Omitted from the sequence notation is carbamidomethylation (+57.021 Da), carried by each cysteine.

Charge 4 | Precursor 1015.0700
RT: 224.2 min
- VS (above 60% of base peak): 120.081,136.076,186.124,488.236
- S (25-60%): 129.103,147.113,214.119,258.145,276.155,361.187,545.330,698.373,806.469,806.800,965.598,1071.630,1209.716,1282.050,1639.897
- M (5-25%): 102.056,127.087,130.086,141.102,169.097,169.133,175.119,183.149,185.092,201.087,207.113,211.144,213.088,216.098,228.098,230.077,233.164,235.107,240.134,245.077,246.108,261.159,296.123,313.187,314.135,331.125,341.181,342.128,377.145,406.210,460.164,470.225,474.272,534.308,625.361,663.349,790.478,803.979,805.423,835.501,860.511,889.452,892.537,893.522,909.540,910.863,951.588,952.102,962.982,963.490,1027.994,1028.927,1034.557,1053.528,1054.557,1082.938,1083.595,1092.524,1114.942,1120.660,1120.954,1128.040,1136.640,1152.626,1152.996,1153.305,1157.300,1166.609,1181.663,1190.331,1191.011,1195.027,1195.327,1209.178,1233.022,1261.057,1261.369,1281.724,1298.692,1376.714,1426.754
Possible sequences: {"NVFIIGATNRPDIIDPAILRPGRLDQLIYIPLPDEK picked at isotope +1": "65%", "NVFIIGATNRPDIIDPAILRPGRLDQ[Deamidated]LIYIPLPDEK": "20%"}
A deamidated peptide is hard to tell from a heavier isotope of the unmodified one.
Protein: Transitional endoplasmic reticulum ATPase (VCP, P55072)
Residues: 616-651
Labelled peaks for the leading candidate: y1+ at 147.113, y2+ at 276.155, y4+ at 488.236, y6+ at 698.373, y21+++ at 806.469, y31+++ at 1157.300, y34+++ at 1281.724, b2+ at 214.119, b3+ at 361.187, b4+ at 474.272, b12+ at 1298.692, b15+ at 1639.897, b34+++ at 1261.057, y1-H2O+ at 129.103, y1-NH3+ at 130.086, y2-H2O+ at 258.145, y4-H2O+ at 470.225, y12-NH3+ at 1426.754, a2+ at 186.124, internal PA-CO at 141.102, internal PA at 169.097, internal IP-CO at 183.149, internal PD-CO at 185.092, internal IP at 211.144, internal PD at 213.088, internal TN at 216.098, internal FI-CO at 233.164, internal DE at 245.077, internal FI at 261.159, internal PDE at 342.128, imm E at 102.056, imm F at 120.081, imm Y at 136.076, y21+++ 13C at 806.800, y34+++ 13C at 1282.050

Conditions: This sample is of Homo sapiens origin. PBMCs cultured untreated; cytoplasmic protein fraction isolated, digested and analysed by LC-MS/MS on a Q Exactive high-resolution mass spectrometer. Cleavage enzyme: trypsin. Fragmentation | HCD.